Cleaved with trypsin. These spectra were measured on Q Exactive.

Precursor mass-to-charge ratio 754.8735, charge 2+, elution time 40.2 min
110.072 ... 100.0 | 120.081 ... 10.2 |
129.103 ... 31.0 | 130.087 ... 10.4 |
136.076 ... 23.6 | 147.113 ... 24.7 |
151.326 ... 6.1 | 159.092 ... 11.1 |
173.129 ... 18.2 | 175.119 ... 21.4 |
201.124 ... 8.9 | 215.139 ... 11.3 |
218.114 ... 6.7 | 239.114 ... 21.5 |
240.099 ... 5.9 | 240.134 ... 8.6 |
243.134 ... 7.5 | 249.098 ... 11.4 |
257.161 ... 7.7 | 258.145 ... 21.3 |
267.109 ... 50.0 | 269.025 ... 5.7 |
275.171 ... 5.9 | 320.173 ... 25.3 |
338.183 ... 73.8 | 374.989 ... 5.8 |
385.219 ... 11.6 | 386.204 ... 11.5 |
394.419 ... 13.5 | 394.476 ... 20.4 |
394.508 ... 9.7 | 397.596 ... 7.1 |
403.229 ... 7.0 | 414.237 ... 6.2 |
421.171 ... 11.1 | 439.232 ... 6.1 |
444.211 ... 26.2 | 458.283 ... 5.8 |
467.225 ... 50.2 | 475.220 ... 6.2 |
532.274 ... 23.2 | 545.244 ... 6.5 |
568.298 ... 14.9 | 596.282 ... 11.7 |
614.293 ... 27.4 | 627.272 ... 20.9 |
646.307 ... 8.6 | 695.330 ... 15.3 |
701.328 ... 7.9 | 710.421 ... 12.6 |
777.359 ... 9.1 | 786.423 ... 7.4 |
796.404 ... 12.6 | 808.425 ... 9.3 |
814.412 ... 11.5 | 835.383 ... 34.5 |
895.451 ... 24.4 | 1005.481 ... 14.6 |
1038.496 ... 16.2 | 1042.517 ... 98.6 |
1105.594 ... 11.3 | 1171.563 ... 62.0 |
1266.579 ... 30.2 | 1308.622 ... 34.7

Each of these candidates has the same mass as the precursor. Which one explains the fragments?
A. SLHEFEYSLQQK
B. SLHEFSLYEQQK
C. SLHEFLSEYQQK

The answer is B, SLHEFSLYEQQK. In terms of matched b and y ions, the counts are 11 for A, 16 for B and 13 for C.

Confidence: 99%
Ion assignments:
ion	m/z
y_1	147.113
y_2	275.171
y_3	403.229
y_4	532.274
y_5	695.330
y_6	808.425
y_7	895.451
y_8	1042.517
y_9	1171.563
y_10	1308.622
b_2	201.124
b_3	338.183
b_4	467.225
b_5	614.293
b_6	701.328
b_7	814.412
y_1-H2O	129.103
y_1-NH3	130.087
y_2-H2O	257.161
y_2-NH3	258.145
y_3-H2O	385.219
y_3-NH3	386.204
y_10-NH3²⁺	646.307
b_3-H2O	320.173
b_5-H2O	596.282
b_7-H2O	796.404
a_2	173.129
a_4	439.232
int(HE-CO)	239.114
int(HE-H2O)	249.098
int(HE)	267.109
int(YEQ)	421.171
Imm-H	110.072
Imm-F	120.081
Imm-Y	136.076